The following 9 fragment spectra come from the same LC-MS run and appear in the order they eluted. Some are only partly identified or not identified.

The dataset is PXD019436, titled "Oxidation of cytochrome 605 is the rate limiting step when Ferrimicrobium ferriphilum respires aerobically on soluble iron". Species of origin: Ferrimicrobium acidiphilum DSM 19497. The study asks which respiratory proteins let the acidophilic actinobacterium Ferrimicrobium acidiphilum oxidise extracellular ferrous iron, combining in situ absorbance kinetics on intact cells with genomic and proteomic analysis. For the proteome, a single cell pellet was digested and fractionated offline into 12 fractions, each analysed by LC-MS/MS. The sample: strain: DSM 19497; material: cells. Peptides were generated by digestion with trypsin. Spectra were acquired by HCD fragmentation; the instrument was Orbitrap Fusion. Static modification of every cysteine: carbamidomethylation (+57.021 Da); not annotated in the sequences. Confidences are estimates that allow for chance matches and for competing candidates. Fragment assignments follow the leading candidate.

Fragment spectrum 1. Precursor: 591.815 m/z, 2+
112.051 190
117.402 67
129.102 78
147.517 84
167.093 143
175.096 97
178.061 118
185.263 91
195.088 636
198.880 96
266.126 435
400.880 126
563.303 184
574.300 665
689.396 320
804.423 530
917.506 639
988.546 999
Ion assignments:
689.396 → y7
804.423 → y8 +D
917.506 → y9 +L
988.546 → y10 +A
563.303 → y11(2+) +H
195.088 → b2 +GH
266.126 → b3 +A
167.093 → a2
Suggested sequence: GHALDGSGISLR (0.90)
Backbone bonds with an ion: 5 of 11
Source protein: Trigger factor (tig, A0A0D8FY46)
Neutral mass: 1181.615 Da

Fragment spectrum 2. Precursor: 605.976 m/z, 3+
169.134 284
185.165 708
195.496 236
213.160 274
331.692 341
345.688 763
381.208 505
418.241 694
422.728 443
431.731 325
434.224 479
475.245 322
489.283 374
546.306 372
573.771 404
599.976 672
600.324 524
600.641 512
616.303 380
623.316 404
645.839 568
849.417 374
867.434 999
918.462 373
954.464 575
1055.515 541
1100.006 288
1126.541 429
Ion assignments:
623.316 → y5
867.434 → y7 +PF
434.224 → y7(2+)
954.464 → y8 +S
1055.515 → y9 +T
1126.541 → y10 +A
345.688 → b6(2+)
381.208 → b7(2+) +A
431.731 → b8(2+) +T
475.245 → b9(2+) +S
849.417 → y7-18
422.728 → b8-18(2+)
599.976 → precursor-18(3+)
Suggested sequence: ERGPLHATSPFYGIDR (0.90)
Backbone bonds with an ion: 5 of 15
Source protein: Ubiquinone biosynthesis O-methyltransferase (ubiG2, A0A0D8FUY8)
Neutral mass: 1814.906 Da

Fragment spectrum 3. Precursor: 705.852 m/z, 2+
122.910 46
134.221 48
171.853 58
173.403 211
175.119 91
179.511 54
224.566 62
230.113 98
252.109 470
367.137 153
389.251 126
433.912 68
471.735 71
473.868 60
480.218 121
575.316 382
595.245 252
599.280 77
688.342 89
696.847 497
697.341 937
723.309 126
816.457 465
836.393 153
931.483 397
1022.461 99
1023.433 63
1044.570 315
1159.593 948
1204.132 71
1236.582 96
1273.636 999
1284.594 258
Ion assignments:
175.119 → y1 +R
389.251 → y3 +TL
575.316 → y5 +GQ[+0.9840]
816.457 → y7 +QI
931.483 → y8 +D
1044.570 → y9 +L
1159.593 → y10 +D
1273.636 → y11 +N
252.109 → b2 +HN
367.137 → b3 +D
480.218 → b4 +L
595.245 → b5 +D
723.309 → b6 +Q
836.393 → b7 +I
1022.461 → b9 +GQ[+0.9840]
1236.582 → b11 +TL
696.847 → precursor-18(2+)
697.341 → precursor-17(2+)
Suggested sequence: HNDLDQIGQ[+0.9840]TLR (0.98)
Backbone bonds with an ion: 9 of 11
Source protein: Alanine--tRNA ligase (alaS, A0A0D8FXD1)
Neutral mass: 1409.689 Da

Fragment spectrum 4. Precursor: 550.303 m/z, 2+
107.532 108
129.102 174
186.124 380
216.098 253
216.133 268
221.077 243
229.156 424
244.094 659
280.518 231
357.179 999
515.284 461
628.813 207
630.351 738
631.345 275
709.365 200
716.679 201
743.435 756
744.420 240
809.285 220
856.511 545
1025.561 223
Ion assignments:
229.156 → y2 +PL
630.351 → y6
743.435 → y7 +I
856.511 → y8 +L
244.094 → b2 +NE
357.179 → b3 +L
216.098 → a2
216.133 → internal-SK
Suggested sequence: NELIGESKPL (0.85); or something unlisted (0.15)
Backbone bonds with an ion: 4 of 9
Source protein: Uncharacterized protein (FEAC_19770, A0A0D8FVH6)
Neutral mass: 1098.591 Da

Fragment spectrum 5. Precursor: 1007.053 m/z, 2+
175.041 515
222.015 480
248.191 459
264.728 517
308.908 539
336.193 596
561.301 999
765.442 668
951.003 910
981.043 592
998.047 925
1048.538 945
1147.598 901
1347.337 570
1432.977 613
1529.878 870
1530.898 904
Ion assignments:
561.301 → y5
1048.538 → y10
1147.598 → y11 +V
1529.878 → y15
765.442 → y15(2+)
998.047 → precursor-18(2+)
Suggested sequence: LPGTN[+0.9840]GLLVVNSSAKPSTTR (0.60); or something unlisted (0.40)
Neutral mass: 2012.091 Da

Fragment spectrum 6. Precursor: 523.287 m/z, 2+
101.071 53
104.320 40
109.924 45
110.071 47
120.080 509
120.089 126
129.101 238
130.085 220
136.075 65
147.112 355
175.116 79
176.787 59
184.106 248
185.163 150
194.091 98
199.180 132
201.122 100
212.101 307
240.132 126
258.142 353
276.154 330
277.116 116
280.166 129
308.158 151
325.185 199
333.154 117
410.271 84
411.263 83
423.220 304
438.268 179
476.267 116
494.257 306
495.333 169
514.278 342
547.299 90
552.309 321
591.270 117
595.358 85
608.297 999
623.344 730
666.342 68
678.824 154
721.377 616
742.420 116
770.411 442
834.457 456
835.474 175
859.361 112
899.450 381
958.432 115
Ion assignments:
147.112 → y1 +K
276.154 → y2 +E
423.220 → y3 +F
494.257 → y4 +A
608.297 → y5 +N
721.377 → y6 +I
834.457 → y7 +L
212.101 → b2 +QT[-18.0106]
325.185 → b3 +L
438.268 → b4 +I
552.309 → b5 +N
623.344 → b6 +A
770.411 → b7 +F
899.450 → b8 +E
129.101 → y1-18
130.085 → y1-17
258.142 → y2-18
591.270 → y5-17
194.091 → b2-18
308.158 → b3-17
101.071 → a1
184.106 → a2
410.271 → a4
742.420 → a7
514.278 → precursor-18(2+)
277.116 → internal-FE
333.154 → internal-NAF
120.080 → immonium F
Suggested sequence: QT[-18.0106]LINAFEK (0.90)
Backbone bonds with an ion: 7 of 8
Source protein: Putative ABC transporter-binding protein (FEAC_27220, A0A0D8FQH5)
Neutral mass: 1044.559 Da

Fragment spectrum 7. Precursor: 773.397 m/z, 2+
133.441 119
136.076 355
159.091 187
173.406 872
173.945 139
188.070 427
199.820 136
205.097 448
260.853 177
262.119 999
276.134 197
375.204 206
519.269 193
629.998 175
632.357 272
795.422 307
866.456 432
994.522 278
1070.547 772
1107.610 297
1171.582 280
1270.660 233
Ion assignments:
205.097 → y1 +W
276.134 → y2 +A
1070.547 → y9
1171.582 → y10 +T
262.119 → b2 +FN
375.204 → b3 +L
1270.660 → b11
519.269 → internal-PVAHN
136.076 → immonium Y
159.091 → immonium W
Suggested sequence: FNLTPVAHNLYAW (0.99)
Backbone bonds with an ion: 5 of 12
Source protein: Uncharacterized protein (FEAC_24890, A0A0D8FRP0)
Neutral mass: 1544.779 Da

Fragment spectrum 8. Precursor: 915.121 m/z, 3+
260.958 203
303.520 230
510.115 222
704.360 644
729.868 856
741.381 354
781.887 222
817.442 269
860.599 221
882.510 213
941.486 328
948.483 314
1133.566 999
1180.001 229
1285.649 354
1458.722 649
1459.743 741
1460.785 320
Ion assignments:
704.360 → y6
817.442 → y7 +I
948.483 → y8 +M
1133.566 → y10 +GQ
1458.722 → y13 +PEV
729.868 → y13(2+)
741.381 → b7
941.486 → b9 +SI
Suggested sequence: EQ[+0.9840]IAQVASISAADPEVGQMISEAIER (0.45); or EQIAQ[+0.9840]VASISAADPEVGQMISEAIER (0.40); or something unlisted (0.15)
The doubt is over which residue is modified.
Source protein: Chaperonin GroEL (groL2, A0A0D8FWT3)
Neutral mass: 2742.341 Da

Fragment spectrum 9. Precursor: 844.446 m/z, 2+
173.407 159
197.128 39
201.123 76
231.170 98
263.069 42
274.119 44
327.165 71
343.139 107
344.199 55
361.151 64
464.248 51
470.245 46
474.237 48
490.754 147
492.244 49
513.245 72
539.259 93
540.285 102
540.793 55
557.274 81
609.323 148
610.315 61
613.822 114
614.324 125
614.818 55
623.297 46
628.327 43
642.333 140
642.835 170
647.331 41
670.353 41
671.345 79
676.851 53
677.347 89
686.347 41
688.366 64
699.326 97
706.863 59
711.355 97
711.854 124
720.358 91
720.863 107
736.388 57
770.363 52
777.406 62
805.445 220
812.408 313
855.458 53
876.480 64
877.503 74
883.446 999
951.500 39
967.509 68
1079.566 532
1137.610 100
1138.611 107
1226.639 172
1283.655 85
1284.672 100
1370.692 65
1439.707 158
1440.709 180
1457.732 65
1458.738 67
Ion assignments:
231.170 → y2 +LV
609.323 → y6
805.445 → y8 +PV
876.480 → y9 +A
513.245 → b4
699.326 → b5 +W
812.408 → b6 +L
883.446 → b7 +A
490.754 → b8(2+) +P
1079.566 → b9 +V
540.285 → b9(2+)
1226.639 → b10 +F
613.822 → b10(2+)
1283.655 → b11 +G
642.333 → b11(2+)
1370.692 → b12 +S
1457.732 → b13 +S
676.851 → b12-18(2+)
1439.707 → b13-18
720.358 → b13-18(2+)
197.128 → internal-PV
201.123 → internal-SL
344.199 → internal-PVF
614.324 → b10(2+) M+1
642.835 → b11(2+) M+1
720.863 → b13-18(2+) M+1
1440.709 → b13-18 M+1
1458.738 → b13 M+1
Suggested sequence: FLHDWLAPVFGSSLV (0.99)
Backbone bonds with an ion: 10 of 14
Source protein: NADH-quinone oxidoreductase subunit L (nuoL, A0A0D8FYQ5)
Neutral mass: 1686.877 Da